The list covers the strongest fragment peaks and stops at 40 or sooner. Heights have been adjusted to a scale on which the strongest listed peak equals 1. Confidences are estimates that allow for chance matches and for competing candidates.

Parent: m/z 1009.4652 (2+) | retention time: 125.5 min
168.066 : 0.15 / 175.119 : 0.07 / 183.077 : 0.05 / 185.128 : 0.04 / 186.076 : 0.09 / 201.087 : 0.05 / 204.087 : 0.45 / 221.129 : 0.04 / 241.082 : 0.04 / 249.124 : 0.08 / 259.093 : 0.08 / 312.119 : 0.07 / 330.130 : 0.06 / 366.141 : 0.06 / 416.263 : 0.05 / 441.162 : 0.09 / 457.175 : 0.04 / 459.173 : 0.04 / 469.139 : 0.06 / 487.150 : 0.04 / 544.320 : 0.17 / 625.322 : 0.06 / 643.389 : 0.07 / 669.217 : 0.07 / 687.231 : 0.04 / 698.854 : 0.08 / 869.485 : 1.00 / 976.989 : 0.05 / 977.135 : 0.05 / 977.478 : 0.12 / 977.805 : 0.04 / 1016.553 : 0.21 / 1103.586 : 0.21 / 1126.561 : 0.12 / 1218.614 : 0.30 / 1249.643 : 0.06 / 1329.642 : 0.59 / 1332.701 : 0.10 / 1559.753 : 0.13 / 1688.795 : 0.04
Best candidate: EAEEC(nem)LDSFPEVQQLR (0.99)
Modifications: N-ethylmaleimide on C5 | Chemical formula: C86H132N22O32S | Theoretical neutral mass: 2016.9099 Da | Precursor error: +3.0 ppm | Matched intensity: 58% | Cleavages seen: 12 of 15 | Precursor neutral mass: 2016.916 Da | Order not fixed by the main ion series: E1-A2, P10-E11, Q14-L15
Assigned peaks: 869.49 (y7); 1218.61 (y10); 1103.59 (y9); 1016.55 (y8); 544.32 (y4); 1559.75 (y12); 441.16 (b4-H2O); 259.09 (int. EE); 669.22 (b5-H2O); 175.12 (y1); 643.39 (y5); 312.12 (b3-H2O); 469.14 (int. EEC(nem)-H2O); 330.13 (b3); 416.26 (y3); 201.09 (b2); 183.08 (b2-H2O); 457.18 (int. C(nem)LD); 687.23 (b5); 487.15 (int. EEC(nem)); 1688.80 (y13); 241.08 (int. EE-H2O); 459.17 (b4)

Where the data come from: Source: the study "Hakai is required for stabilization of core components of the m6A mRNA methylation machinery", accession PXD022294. Species sampled: Drosophila melanogaster. Recorded for this sample: strain: S2R+; material: cells; silac mix: Hakai knockdown (heavy) vs lacZ control knockdown (light), forward. Digest: trypsin. The mass spectrometer used was Q Exactive Plus, with HCD as the fragmentation method.